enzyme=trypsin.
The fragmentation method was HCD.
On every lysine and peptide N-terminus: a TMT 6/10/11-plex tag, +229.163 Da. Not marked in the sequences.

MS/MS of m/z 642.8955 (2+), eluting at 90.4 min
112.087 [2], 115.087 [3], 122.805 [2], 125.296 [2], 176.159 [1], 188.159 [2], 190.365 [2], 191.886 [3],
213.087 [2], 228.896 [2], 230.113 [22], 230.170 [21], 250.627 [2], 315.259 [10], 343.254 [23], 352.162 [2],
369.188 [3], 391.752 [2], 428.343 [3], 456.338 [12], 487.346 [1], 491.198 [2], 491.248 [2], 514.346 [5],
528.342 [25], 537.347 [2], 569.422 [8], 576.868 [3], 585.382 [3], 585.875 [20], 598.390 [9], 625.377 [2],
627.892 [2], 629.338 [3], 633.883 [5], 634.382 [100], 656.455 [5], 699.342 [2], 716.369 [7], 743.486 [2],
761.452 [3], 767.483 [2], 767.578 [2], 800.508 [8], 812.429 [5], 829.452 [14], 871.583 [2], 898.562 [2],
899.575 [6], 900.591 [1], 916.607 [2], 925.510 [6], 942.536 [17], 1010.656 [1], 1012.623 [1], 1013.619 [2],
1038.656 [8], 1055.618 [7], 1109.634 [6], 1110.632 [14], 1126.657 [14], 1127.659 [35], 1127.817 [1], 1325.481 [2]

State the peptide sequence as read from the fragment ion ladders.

Precursor record: m/z 642.8955 | charge 2+ | neutral mass 1283.776 Da.

y series, C-terminal end first, starting from the mass of water plus a proton (19.018):
y2 230.113: +211.095 = a gap that could be N + P
y? 629.338: +399.225 = a gap, left open
y? 716.369: +87.031 = S
y? 829.452: +113.083 = L/I
y? 942.536: +113.084 = L/I
Subtracting the last y ion from MH+: 342.25 = L/I with the terminal +229.16

b series, read from the N-terminus, starting from a proton (1.007):
b1 343.254: +342.247 = L/I with the terminal +229.16
b2 456.338: +113.084 = L/I
b3 569.422: +113.084 = L/I
b4 656.455: +87.033 = S
b5 743.486: +87.031 = S
b6 800.508: +57.022 = G
b7 899.575: +99.067 = V
From the final b ion to the whole peptide (MH+ minus water): 367.20 = a gap, left open

Between the cleavages of b 899.575 and y 230.113, by the precursor mass: 156.10 = R

Combined: LLLSSGVR[211.095 Da]. These steps give only the mass of each gap. L stands for leucine or isoleucine, which have the same mass.

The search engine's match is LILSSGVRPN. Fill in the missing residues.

The gap of 211.095 is PN, calculated 211.096.
The peptide's calculated mass is 1283.776 Da.

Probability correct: 99%
Peaks accounted for: 112.087 = immonium R-NH3; 213.087 = y2-NH3; 230.113 = y2; 230.170 = cleaved tag; 315.259 = a1; 343.254 = b1; 369.188 = y3-NH3; 428.343 = a2; 456.338 = b2; 528.342 = b8^2; 569.422 = b3; 576.868 = b9^2; 629.338 = y6; 634.382 = precursor-NH3^2; 656.455 = b4; 699.342 = y7-NH3; 716.369 = y7; 743.486 = b5; 800.508 = b6; 812.429 = y8-NH3; 829.452 = y8; 871.583 = a7; 899.575 = b7; 925.510 = y9-NH3; 942.536 = y9; 1038.656 = b8-NH3